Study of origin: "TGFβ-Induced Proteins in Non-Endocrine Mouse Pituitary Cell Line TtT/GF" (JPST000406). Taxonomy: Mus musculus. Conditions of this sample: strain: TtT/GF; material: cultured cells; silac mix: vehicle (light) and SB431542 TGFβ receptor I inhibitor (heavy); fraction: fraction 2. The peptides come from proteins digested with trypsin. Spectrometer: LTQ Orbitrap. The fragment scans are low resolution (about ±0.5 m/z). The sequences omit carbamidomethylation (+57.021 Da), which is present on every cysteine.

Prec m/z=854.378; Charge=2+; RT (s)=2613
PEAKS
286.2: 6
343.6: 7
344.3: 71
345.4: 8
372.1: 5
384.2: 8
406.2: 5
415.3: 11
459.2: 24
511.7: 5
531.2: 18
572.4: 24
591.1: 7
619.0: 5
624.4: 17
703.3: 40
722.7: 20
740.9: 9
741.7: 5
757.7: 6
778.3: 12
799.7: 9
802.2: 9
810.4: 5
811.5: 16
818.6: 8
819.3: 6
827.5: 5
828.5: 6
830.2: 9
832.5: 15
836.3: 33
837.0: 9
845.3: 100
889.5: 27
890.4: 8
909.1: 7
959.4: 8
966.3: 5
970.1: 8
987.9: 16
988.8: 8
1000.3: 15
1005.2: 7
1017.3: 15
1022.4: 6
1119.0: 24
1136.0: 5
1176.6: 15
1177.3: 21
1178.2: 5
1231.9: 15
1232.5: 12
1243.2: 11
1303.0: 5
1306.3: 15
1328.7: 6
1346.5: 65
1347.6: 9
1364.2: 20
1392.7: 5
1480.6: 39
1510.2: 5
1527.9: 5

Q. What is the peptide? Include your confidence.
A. QVSSECQGEMLDYR[Label:13C(6)] [99%]

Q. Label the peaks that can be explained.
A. {"y2": 344.3, "b4-H2O": 384.2, "y3": 459.2, "b5": 531.2, "y4": 572.4, "y5": 703.3, "y12²⁺": 740.9, "b7-NH3": 802.2, "b7": 819.3, "y6": 832.5, "parent-H2O²⁺": 845.3, "y7": 889.5, "y7 M+1": 890.4, "b9": 1005.2, "y8": 1017.3, "y9": 1177.3, "y9 M+1": 1178.2, "b11-NH3": 1232.5, "y10": 1306.3, "b12-H2O": 1346.5, "y12": 1480.6}

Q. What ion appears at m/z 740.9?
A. The ion at m/z 740.9 is y12²⁺, corresponding to the last 12 residues (SSECQGEMLDYR), charge 2+.

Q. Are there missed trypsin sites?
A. Missed cleavages: none.

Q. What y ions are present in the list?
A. y2, y3, y4, y5, y6, y7, y8, y9, y10 and y12.

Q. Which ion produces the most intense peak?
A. That peak, m/z 845.3, is parent-H2O²⁺: the whole peptide after loss of water.